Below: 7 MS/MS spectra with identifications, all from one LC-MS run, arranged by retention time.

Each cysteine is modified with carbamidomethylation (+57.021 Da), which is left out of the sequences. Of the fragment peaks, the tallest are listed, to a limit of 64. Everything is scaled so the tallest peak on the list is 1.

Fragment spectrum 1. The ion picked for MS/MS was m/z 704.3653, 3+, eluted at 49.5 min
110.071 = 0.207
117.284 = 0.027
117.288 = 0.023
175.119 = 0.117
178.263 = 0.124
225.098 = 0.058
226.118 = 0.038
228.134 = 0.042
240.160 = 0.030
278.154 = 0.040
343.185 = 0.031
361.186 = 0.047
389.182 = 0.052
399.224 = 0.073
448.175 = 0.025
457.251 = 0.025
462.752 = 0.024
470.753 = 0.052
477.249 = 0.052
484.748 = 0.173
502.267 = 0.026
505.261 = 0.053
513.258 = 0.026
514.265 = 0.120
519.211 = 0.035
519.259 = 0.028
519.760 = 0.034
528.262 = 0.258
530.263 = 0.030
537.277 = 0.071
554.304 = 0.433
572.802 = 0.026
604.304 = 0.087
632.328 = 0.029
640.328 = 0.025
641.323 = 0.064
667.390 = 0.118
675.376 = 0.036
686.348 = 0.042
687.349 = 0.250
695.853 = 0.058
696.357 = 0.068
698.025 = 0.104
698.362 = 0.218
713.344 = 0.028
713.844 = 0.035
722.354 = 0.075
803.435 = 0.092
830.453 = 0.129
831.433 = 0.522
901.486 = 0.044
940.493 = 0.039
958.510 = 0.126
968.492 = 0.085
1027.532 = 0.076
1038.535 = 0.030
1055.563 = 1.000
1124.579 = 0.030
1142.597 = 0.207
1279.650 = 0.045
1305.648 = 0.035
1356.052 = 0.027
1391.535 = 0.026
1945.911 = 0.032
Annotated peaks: [(1055.563, "y(10)"), (831.433, "b(8)"), (554.304, "y(5)"), (528.262, "b(10) 2+"), (687.349, "b(7)-NH3 isotope"), (698.362, "p-NH3 3+"), (1142.597, "y(11)"), (110.071, "imm H"), (484.748, "b(9) 2+"), (830.453, "y(7)"), (958.510, "y(9)"), (667.390, "y(6)"), (175.119, "y(1)"), (698.025, "p-H2O 3+"), (803.435, "a(8)"), (604.304, "b(6)"), (968.492, "b(9)"), (722.354, "b(14) 2+"), (537.277, "y(5)-NH3"), (696.357, "y(13)-NH3 2+ isotope"), (695.853, "y(13)-NH3 2+"), (225.098, "int HS"), (389.182, "int PGAY"), (1279.650, "y(12)"), (901.486, "y(8)"), (686.348, "b(7)-NH3"), (228.134, "int VQ"), (940.493, "a(9)"), (226.118, "int PGA"), (713.844, "b(14)-NH3 2+"), (519.760, "b(10)-H2O 2+ isotope"), (343.185, "b(7)-H2O 2+"), (1038.535, "y(10)-NH3"), (1124.579, "y(11)-H2O"), (519.259, "b(10)-H2O 2+"), (713.344, "b(14)-H2O 2+"), (502.267, "int PGAYI"), (457.251, "y(4)"), (640.328, "y(12) 2+")]
Plausible peptides:
* RGSTTTVQHSPGAYIPPNAR at M+1 - 99%
Elemental formula: C90H144N30O29
From protein: Serine/threonine-protein kinase KSP1 (KSP1, P38691)
Precursor neutral mass: 2110.074 Da (M+1 peak)

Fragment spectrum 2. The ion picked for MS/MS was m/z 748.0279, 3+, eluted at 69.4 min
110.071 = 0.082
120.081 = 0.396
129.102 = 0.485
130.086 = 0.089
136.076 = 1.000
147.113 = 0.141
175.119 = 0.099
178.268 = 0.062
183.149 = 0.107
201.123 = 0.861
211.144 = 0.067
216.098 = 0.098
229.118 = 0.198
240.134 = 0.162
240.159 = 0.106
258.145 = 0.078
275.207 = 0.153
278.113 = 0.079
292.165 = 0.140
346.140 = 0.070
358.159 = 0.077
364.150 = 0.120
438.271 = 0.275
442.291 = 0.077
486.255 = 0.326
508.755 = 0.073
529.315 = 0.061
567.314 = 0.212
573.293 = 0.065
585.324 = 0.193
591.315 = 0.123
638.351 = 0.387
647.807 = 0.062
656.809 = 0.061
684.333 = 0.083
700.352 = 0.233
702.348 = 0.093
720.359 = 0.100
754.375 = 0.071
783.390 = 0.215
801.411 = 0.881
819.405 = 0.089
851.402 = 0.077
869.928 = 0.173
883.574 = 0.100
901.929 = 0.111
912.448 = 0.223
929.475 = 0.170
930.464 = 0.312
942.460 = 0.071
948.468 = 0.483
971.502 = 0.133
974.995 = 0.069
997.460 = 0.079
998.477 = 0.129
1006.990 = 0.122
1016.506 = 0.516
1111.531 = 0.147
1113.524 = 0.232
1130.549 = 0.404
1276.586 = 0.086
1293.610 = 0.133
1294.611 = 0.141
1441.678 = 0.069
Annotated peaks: [(136.076, "imm Y"), (201.123, "a(2)"), (1016.506, "y(8)"), (129.102, "y(1)-H2O"), (948.468, "b(8)"), (1130.549, "y(9)"), (120.081, "imm F"), (638.351, "y(5)"), (486.255, "b(4)"), (930.464, "b(8)-H2O"), (438.271, "y(3)"), (700.352, "b(6)"), (1113.524, "y(9)-NH3"), (912.448, "y(7)-NH3"), (783.390, "b(7)-H2O"), (567.314, "y(4)"), (229.118, "b(2)"), (585.324, "b(5)"), (929.475, "y(7)"), (240.134, "int EK-H2O"), (275.207, "y(2)"), (1111.531, "b(9)"), (147.113, "y(1)"), (1294.611, "y(10) isotope"), (292.165, "int YK"), (1293.610, "y(10)"), (1006.990, "y(16) 2+"), (364.150, "int DTF"), (216.098, "int SQ"), (130.086, "y(1)-NH3"), (1276.586, "y(10)-NH3"), (278.113, "int YN"), (258.145, "int EK"), (358.159, "b(3)"), (508.755, "y(8) 2+"), (942.460, "y(15) 2+"), (346.140, "int DTF-H2O"), (647.807, "b(11)-H2O 2+"), (656.809, "b(11) 2+")]
Plausible peptides:
* DIEKVDTFYNSQYAEYKK at M+1 - 99%
Elemental formula: C102H149N23O34
From protein: Glycerophosphocholine phosphodiesterase GDE1 (GDE1, Q02979)
Precursor neutral mass: 2241.062 Da (M+1 peak)

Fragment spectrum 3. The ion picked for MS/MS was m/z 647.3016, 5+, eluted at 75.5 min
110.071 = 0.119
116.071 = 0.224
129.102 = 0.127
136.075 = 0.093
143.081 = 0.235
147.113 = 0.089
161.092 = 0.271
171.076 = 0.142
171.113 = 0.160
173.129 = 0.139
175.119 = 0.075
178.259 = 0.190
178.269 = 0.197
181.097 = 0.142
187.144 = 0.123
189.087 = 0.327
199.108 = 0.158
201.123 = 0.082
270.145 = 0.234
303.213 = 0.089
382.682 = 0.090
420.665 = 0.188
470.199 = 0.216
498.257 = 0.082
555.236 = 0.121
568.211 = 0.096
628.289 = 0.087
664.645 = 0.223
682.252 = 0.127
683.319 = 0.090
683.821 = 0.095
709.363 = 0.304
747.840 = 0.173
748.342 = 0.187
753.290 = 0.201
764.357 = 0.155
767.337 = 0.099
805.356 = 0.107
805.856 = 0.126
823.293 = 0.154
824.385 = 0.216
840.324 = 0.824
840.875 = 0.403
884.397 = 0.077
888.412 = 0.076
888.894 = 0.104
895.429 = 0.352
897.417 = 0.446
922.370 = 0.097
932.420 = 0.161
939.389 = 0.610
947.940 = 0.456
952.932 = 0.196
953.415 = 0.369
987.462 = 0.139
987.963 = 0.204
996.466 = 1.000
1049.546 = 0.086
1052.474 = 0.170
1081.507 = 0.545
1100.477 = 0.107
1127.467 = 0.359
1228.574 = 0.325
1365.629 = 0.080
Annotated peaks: [(996.466, "y(16) 2+"), (1081.507, "y(8)"), (947.940, "y(15) 2+"), (897.417, "y(14) 2+"), (840.875, "y(13) 2+"), (1127.467, "b(11)"), (895.429, "y(7)"), (189.087, "b(2)"), (1228.574, "y(9)"), (709.363, "y(5)"), (161.092, "a(2)"), (270.145, "b(3)-H2O"), (664.645, "y(16) 3+"), (824.385, "y(6)"), (987.963, "y(16)-NH3 2+"), (748.342, "y(11) 2+ isotope"), (747.840, "y(11) 2+"), (171.113, "int PT-CO"), (199.108, "int PT"), (181.097, "int PT-H2O"), (171.076, "b(2)-H2O"), (173.129, "int TV-CO"), (987.462, "y(16)-H2O 2+"), (129.102, "y(1)-H2O"), (805.856, "y(12) 2+ isotope"), (555.236, "b(11)-H2O 2+"), (110.071, "imm H"), (805.356, "y(12) 2+"), (888.894, "y(14)-NH3 2+"), (767.337, "b(8)-NH3"), (683.821, "y(10) 2+ isotope"), (136.075, "imm Y"), (683.319, "y(10) 2+"), (303.213, "y(2)"), (147.113, "y(1)"), (201.123, "int TV"), (498.257, "int PTIAD"), (1365.629, "y(10)"), (888.412, "y(14)-H2O 2+")]
Plausible peptides:
* STVSANHSNNDIPTIADEHFWADNYERK at M+1 - 99%
Elemental formula: C139H203N41O49
From protein: Condensin complex subunit 2 (BRN1, P38170)
Precursor neutral mass: 3231.472 Da (M+1 peak)

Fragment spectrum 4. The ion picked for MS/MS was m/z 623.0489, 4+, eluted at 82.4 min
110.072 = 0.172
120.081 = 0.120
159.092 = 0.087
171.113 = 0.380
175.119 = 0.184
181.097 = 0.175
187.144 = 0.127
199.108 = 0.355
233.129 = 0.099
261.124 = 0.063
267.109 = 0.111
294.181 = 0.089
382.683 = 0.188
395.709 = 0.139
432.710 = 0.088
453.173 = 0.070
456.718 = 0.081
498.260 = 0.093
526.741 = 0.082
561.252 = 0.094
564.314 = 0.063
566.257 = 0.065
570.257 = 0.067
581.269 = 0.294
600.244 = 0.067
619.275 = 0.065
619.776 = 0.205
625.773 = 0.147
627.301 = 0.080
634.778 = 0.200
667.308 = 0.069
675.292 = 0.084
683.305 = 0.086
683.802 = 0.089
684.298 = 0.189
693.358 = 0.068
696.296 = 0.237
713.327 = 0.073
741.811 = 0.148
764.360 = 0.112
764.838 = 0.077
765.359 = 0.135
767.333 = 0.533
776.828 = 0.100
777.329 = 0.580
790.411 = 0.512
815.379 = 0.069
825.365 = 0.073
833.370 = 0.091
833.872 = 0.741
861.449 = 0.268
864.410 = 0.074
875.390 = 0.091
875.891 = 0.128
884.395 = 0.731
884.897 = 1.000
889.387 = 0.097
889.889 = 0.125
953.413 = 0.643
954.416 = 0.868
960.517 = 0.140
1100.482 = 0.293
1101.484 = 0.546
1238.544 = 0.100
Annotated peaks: [(954.416, "b(18)-NH3 2+"), (790.411, "y(6)"), (861.449, "y(7)"), (634.778, "b(12) 2+"), (175.119, "y(1)"), (110.072, "imm H"), (625.773, "b(12)-H2O 2+"), (960.517, "y(8)"), (395.709, "y(6) 2+"), (120.081, "imm F"), (561.252, "b(11)-H2O 2+"), (683.802, "b(13) 2+ isotope"), (432.710, "b(8) 2+"), (683.305, "b(13) 2+"), (526.741, "b(10) 2+"), (764.838, "b(14) 2+"), (864.410, "b(8)"), (693.358, "y(5)"), (570.257, "b(11) 2+"), (564.314, "y(4)")]
Plausible peptides:
* HVHFQSGAMGSEPYVAPEEFIR at M+1 - 99%
Elemental formula: C112H162N30O33S
From protein: Serine/threonine-protein kinase HAL5 (HAL5, P38970)
Precursor neutral mass: 2488.166 Da (M+1 peak)

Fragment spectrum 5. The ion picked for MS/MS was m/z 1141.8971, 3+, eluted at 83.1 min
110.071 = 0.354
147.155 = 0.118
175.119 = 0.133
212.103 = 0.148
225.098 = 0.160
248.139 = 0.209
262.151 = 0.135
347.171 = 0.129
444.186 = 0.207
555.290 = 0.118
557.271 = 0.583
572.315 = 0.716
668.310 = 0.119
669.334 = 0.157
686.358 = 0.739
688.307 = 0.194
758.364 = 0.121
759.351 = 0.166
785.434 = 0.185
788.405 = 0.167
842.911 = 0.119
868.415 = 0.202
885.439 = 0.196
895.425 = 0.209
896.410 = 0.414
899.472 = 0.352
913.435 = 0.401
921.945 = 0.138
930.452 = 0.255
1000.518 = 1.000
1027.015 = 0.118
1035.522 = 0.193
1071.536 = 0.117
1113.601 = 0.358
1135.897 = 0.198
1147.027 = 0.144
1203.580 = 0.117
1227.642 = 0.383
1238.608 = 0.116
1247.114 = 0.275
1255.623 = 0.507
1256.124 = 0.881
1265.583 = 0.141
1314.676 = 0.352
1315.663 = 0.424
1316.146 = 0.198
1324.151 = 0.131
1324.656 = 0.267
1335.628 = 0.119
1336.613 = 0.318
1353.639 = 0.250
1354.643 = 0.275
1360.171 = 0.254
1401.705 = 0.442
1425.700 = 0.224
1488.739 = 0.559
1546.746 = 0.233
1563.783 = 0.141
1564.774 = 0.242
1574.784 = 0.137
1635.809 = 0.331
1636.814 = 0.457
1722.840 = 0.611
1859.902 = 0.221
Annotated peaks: [(1000.518, "y(9)"), (1256.124, "y(24) 2+ isotope"), (686.358, "y(6)"), (572.315, "y(5)"), (1722.840, "y(16)"), (557.271, "b(5)-NH3"), (1488.739, "y(14)"), (1255.623, "y(24) 2+"), (1636.814, "y(15) isotope"), (1401.705, "y(13)"), (896.410, "b(8)-NH3"), (913.435, "b(8)"), (1227.642, "y(11)"), (1113.601, "y(10)"), (110.071, "imm H"), (899.472, "y(8)"), (1314.676, "y(12)"), (1635.809, "y(15)"), (1336.613, "b(13)-NH3"), (1354.643, "b(13) isotope"), (1247.114, "y(24)-NH3 2+"), (1324.656, "y(25) 2+ isotope"), (930.452, "y(17) 2+"), (1353.639, "b(13)"), (1564.774, "b(15) isotope"), (1546.746, "b(15)-NH3"), (1859.902, "y(17)"), (248.139, "a(2)"), (895.425, "b(8)-H2O"), (444.186, "b(4)-NH3"), (885.439, "b(17)-H2O 2+"), (688.307, "b(6)-NH3"), (1035.522, "y(19) 2+"), (759.351, "b(7)-NH3"), (225.098, "int HS"), (669.334, "y(6)-NH3"), (212.103, "int PN"), (1147.027, "b(22)-NH3 2+"), (1265.583, "b(12)-NH3"), (1563.783, "b(15)"), (921.945, "y(17)-NH3 2+"), (262.151, "y(2)"), (175.119, "y(1)"), (1324.151, "y(25) 2+"), (347.171, "b(3)"), (758.364, "b(7)-H2O"), (668.310, "b(13)-H2O 2+"), (1335.628, "b(13)-H2O"), (1027.015, "y(19)-NH3 2+"), (555.290, "y(5)-NH3")]
Plausible peptides:
* QFANLMAHPNSAAPIHSFSSSNITNVNPNVSR at M+1 - 99%
Elemental formula: C147H228N46O47S
From protein: Suppressor protein MPT5 (MPT5, P39016)
Precursor neutral mass: 3422.669 Da (M+1 peak)

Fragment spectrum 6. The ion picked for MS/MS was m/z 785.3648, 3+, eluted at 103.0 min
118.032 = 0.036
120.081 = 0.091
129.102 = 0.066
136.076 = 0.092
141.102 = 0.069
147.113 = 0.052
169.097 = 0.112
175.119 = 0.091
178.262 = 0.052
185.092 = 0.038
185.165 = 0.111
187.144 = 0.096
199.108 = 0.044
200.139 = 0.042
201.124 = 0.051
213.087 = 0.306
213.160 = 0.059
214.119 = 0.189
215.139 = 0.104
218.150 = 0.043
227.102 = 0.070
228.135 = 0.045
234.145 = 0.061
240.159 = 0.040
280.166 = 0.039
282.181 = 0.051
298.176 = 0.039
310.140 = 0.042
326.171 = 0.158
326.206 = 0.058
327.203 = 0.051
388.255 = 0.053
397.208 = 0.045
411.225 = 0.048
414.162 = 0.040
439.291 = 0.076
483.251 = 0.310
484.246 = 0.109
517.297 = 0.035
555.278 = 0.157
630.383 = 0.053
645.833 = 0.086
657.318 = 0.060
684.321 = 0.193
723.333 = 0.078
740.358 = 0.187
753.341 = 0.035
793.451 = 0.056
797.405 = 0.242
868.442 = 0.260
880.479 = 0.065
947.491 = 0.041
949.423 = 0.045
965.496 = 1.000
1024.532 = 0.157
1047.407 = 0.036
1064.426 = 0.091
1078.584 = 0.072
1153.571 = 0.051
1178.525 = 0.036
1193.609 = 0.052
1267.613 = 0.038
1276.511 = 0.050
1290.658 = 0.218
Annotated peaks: [(965.496, "y(9)"), (483.251, "y(9) 2+"), (213.087, "int PD"), (868.442, "y(8)"), (797.405, "y(7)"), (1290.658, "y(12)"), (684.321, "y(6)"), (214.119, "b(2)"), (740.358, "b(7)-H3PO4"), (326.171, "int PDL"), (555.278, "y(5)"), (169.097, "int PA"), (484.246, "y(4)"), (136.076, "imm Y"), (1064.426, "b(9)"), (645.833, "y(12) 2+"), (1078.584, "y(10)"), (227.102, "int PE"), (141.102, "int PA-CO"), (129.102, "y(1)-H2O"), (234.145, "y(2)"), (657.318, "b(6)"), (147.113, "y(1)"), (1193.609, "y(11)"), (282.181, "int LPA"), (327.203, "b(3)"), (201.124, "int LS"), (1276.511, "b(11)"), (411.225, "int PALE"), (228.135, "int NL"), (397.208, "y(3)"), (199.108, "y(3) 2+"), (200.139, "int NL-CO"), (947.491, "y(9)-H2O"), (185.092, "int PD-CO"), (1047.407, "b(9)-NH3"), (1178.525, "b(11)-H3PO4")]
Plausible peptides:
* VNLSENT(+79.97)PEPDLPALEASYSK - 95%
Elemental formula: C99H157N24O40P
From protein: Structural maintenance of chromosomes protein 4 (SMC4, Q12267)
Precursor neutral mass: 2353.073 Da

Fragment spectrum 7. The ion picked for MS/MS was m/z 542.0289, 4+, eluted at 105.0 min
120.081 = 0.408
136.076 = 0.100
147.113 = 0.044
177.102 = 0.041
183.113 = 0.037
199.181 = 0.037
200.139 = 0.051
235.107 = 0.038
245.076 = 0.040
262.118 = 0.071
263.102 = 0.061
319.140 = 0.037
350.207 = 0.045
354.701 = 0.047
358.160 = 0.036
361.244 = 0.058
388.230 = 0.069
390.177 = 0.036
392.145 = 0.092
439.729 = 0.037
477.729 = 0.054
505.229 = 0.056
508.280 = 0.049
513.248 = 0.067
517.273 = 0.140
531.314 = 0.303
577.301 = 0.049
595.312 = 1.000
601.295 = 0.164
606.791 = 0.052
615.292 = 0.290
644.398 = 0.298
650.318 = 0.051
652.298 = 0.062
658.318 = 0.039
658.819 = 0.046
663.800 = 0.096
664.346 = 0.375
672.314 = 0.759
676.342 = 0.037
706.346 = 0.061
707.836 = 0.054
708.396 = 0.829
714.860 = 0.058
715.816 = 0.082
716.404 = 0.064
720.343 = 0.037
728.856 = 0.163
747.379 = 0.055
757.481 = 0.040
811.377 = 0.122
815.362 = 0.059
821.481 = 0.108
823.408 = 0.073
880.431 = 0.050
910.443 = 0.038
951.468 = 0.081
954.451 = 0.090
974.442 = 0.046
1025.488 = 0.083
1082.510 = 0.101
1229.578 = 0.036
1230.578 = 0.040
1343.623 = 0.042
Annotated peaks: [(595.312, "y(5)"), (708.396, "y(6)"), (672.314, "b(11) 2+"), (120.081, "imm F"), (531.314, "y(5)-CH4SO"), (644.398, "y(6)-CH4SO"), (615.292, "b(10) 2+"), (728.856, "b(12) 2+"), (821.481, "y(7)"), (1082.510, "b(9)"), (663.800, "b(11)-NH3 2+"), (392.145, "int FDE"), (954.451, "b(7)"), (1025.488, "b(8)"), (823.408, "b(6)"), (262.118, "int FN"), (513.248, "b(8) 2+"), (263.102, "int FD"), (361.244, "y(3)"), (477.729, "b(7) 2+"), (508.280, "y(4)"), (577.301, "y(5)-H2O"), (354.701, "y(6) 2+"), (147.113, "y(1)"), (1343.623, "b(11)"), (757.481, "y(7)-CH4SO"), (245.076, "int DE"), (1230.578, "b(10) isotope"), (235.107, "int FD-CO"), (676.342, "b(5)"), (720.343, "b(12)-NH3 2+"), (319.140, "int GFN"), (1229.578, "b(10)"), (390.177, "int AGFN")]
Plausible peptides:
* KRFDEFMAGFNIISM(+15.99)TLK at M+1 - 99%
Elemental formula: C98H154N24O27S2
From protein: Structural maintenance of chromosomes protein 4 (SMC4, Q12267)
Precursor neutral mass: 2164.086 Da (M+1 peak)

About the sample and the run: Taxon: Saccharomyces cerevisiae. Experimental condition: material: recombinant full-length Sgo1 with condensin holo-complex; treatment: BS3 crosslinking; extract: gel band, GluC then trypsin digest. Peptides were generated by digestion with trypsin. MS/MS acquired on Orbitrap Fusion Lumos.